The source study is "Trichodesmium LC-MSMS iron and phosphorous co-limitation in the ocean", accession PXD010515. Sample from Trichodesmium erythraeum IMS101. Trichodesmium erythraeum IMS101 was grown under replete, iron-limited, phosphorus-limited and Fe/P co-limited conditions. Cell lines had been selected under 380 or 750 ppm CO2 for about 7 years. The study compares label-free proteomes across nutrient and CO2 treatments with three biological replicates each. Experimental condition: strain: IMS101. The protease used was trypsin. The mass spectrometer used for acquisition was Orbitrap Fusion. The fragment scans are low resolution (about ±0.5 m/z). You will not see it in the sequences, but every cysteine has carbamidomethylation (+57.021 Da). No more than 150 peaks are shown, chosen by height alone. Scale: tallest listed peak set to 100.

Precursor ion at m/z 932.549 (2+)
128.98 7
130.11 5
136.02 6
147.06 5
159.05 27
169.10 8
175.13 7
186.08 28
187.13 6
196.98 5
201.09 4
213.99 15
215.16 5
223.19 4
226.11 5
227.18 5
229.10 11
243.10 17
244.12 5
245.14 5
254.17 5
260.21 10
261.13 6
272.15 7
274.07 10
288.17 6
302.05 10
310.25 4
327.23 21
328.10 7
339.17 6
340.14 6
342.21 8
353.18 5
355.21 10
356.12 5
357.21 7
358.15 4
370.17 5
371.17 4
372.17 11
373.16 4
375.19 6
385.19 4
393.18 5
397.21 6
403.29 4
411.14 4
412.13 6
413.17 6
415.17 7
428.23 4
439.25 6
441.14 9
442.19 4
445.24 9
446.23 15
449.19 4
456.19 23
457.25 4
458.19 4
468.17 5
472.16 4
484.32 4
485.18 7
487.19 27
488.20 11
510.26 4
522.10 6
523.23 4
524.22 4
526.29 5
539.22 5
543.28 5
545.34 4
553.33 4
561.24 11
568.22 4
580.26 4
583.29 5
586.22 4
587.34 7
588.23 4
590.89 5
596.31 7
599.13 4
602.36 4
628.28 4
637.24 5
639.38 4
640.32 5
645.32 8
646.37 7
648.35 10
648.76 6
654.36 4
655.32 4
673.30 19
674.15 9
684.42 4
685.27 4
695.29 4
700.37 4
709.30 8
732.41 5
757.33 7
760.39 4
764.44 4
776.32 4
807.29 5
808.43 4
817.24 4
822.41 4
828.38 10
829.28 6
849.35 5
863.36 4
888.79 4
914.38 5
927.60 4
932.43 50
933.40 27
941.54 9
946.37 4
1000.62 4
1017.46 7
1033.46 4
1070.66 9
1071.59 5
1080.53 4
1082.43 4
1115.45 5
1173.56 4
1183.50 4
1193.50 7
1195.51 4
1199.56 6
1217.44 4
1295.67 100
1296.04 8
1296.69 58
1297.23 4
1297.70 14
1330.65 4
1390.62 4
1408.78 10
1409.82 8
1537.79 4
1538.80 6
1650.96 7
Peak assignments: y1 175.13, y2 288.17, y4 488.20, y5 587.34, y6 700.37, y7 828.38, y8 941.54, y9 1070.66, y11 1295.67, y12 1408.78, y13 1537.79, y14 1650.96, b2 213.99, b3 327.23, b4 456.19, b2-NH3 196.98, b7-H2O 776.32, a2 186.08, a4 428.23, b6-H2O or y11(2+) 648.35, b4 isotope 457.25, y7 isotope 829.28, y9 isotope 1071.59, y12 isotope 1409.82
Plausible peptides:
  NVLELPQELQIVSIIR [very strong]
Modifications: none
Calculated mass: 1863.0829 Da
Share of listed intensity explained: 26%
Backbone bonds with an ion: 12 of 15
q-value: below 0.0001
Source protein: Uncharacterized protein (Tery_1502, Q115N6)
Protein positions: 31-46
Order taken from the database: N1-V2, P6-Q7, S13-I14